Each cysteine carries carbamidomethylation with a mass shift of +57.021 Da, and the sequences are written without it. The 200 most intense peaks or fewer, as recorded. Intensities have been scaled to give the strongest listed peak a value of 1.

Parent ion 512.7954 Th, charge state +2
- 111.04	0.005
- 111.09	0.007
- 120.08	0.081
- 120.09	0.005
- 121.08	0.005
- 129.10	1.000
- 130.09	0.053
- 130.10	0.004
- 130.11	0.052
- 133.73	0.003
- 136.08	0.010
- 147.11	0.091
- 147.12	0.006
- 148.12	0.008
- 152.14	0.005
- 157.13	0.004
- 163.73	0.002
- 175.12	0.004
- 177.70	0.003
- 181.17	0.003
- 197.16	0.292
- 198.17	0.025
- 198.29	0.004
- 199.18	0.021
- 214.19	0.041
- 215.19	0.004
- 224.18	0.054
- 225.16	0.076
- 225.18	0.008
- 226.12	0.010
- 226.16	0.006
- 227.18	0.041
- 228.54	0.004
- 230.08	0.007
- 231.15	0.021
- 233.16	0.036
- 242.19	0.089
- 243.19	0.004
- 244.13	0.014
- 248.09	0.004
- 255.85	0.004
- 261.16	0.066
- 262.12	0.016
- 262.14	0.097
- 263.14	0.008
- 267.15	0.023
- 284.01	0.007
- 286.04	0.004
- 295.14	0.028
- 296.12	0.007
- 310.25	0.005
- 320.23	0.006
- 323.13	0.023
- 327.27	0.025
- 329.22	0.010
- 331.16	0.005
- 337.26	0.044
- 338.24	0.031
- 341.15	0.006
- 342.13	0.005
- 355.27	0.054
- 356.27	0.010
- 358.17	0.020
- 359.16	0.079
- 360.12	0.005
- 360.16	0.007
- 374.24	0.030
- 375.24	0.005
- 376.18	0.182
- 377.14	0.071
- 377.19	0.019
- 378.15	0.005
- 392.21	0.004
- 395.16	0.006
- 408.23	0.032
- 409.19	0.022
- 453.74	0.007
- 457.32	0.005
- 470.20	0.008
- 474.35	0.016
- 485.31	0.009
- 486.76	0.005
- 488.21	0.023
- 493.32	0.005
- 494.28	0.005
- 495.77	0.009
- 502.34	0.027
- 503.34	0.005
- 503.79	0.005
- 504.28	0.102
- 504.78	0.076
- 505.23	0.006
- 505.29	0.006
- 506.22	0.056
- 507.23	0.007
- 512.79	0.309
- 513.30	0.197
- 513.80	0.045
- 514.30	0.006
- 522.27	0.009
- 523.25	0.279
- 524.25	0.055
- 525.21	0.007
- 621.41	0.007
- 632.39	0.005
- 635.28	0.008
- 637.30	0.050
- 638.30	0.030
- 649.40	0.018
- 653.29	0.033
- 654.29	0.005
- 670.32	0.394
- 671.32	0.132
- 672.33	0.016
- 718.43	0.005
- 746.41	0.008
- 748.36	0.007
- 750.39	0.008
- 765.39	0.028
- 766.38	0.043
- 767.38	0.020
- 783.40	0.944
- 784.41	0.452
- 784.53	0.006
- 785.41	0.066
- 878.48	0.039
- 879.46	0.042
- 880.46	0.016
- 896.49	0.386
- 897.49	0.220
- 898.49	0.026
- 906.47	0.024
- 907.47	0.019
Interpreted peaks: 120.08 (Imm-F), 121.08 (Imm-F M+1), 129.10 (y1-H2O), 130.09 (y1-NH3), 130.11 (y1-H2O M+1), 147.11 (y1), 148.12 (y1 M+1), 199.18 (internal-IL-CO), 214.19 (a2), 215.19 (a2 M+1), 224.18 (b2-H2O), 225.16 (b2-NH3), 225.18 (b2-H2O M+1), 226.16 (b2-NH3 M+1), 227.18 (internal-IL), 230.08 (internal-ND), 233.16 (internal-LF-CO), 242.19 (b2), 243.19 (b2 M+1), 244.13 (y2-H2O), 261.16 (internal-LF), 262.12 (internal-FN), 262.14 (y2), 263.14 (y2 M+1), 267.15 (internal-FF-CO), 295.14 (internal-FF), 327.27 (a3), 337.26 (b3-H2O), 338.24 (b3-NH3), 355.27 (b3), 356.27 (b3 M+1), 358.17 (y3-H2O), 359.16 (y3-NH3), 360.16 (y3-NH3 M+1), 374.24 (internal-ILF), 376.18 (y3), 377.14 (internal-FND), 377.19 (y3 M+1), 378.15 (internal-FND M+1), 392.21 (y6++), 408.23 (internal-LFF), 409.19 (internal-FFN), 474.35 (a4), 485.31 (b4-NH3), 502.34 (b4), 503.34 (b4 M+1), 503.79 (precursor-H2O++), 504.28 (precursor-NH3++), 504.78 (precursor-NH3++ M+1), 506.22 (y4-NH3), 507.23 (y4-NH3 M+1), 512.79 (precursor++), 513.30 (precursor++ M+1), 513.80 (precursor++ M+2), 514.30 (precursor++ M+3), 522.27 (internal-LFFN), 523.25 (y4), 524.25 (y4 M+1), 632.39 (b5-NH3), 649.40 (b5), 653.29 (y5-NH3), 654.29 (y5-NH3 M+1), 670.32 (y5), 671.32 (y5 M+1), 672.33 (y5 M+2), 765.39 (y6-H2O), 766.38 (y6-NH3), 767.38 (y6-NH3 M+1), 783.40 (y6), 784.41 (y6 M+1), 785.41 (y6 M+2), 878.48 (b7), 879.46 (y7-NH3), 896.49 (y7), 897.49 (y7 M+1), 898.49 (y7 M+2)
Proposed sequence: KILFFNDK, 0.99
PTMs: none
Cleavages seen: 7 of 7
Source protein: Transcription initiation factor IIE subunit beta (GTF2E2, P29084)
Taxon: Homo sapiens
Neutral mass: 1023.576 Da

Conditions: Sample origin: Homo sapiens. The peptides result from digestion with trypsin. The fragments were produced by HCD.